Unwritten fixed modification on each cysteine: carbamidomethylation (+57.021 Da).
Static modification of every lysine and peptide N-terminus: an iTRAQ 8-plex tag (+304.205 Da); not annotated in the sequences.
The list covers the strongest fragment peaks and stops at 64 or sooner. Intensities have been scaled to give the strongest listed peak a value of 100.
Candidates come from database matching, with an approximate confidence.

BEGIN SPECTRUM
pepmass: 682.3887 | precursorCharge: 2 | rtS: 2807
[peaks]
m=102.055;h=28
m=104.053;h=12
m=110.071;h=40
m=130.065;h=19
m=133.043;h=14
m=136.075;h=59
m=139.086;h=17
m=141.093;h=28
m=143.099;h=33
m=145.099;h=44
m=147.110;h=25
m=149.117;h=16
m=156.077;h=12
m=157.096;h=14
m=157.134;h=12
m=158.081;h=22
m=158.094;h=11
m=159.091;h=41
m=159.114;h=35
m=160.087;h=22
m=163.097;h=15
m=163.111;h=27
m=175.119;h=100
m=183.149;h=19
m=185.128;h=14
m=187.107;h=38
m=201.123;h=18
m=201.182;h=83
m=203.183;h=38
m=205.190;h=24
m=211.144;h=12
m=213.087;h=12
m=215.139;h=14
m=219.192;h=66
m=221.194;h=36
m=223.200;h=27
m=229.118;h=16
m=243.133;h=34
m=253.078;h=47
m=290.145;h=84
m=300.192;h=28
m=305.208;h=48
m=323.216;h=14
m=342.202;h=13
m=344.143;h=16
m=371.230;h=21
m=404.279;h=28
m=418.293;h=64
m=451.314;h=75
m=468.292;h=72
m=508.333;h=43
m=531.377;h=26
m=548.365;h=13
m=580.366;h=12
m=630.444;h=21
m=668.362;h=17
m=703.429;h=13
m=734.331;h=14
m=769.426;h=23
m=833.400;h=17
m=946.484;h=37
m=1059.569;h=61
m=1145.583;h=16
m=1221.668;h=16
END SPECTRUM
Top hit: LLVLESDDR [confident]
Formula: C52[13C]7H102N15[15N]O20 | Monoisotopic mass: 1362.7661 Da | Bond coverage: 5 of 8 | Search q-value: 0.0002 | Protein: non-specific serine/threonine protein kinase (C7M84_023634, A0A3R7MJ93) | Species: Penaeus vannamei | Measured neutral mass: 1362.763 Da
Fragment matches: y1 at 175.12; y2 at 290.15; y6 at 734.33; y7 at 833.40; y8 at 946.48; b1 at 418.29; b2 at 531.38; b3 at 630.44; y1-NH3 at 158.09; imm E at 102.06

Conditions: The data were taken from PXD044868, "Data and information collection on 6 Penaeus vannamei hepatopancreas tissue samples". This sample is of Penaeus vannamei origin. The sample: material: hepatopancreas; treatment: white spot syndrome virus infection; time: 12 h post infection. Protease for the digest: trypsin. MS instrument: Q Exactive HF.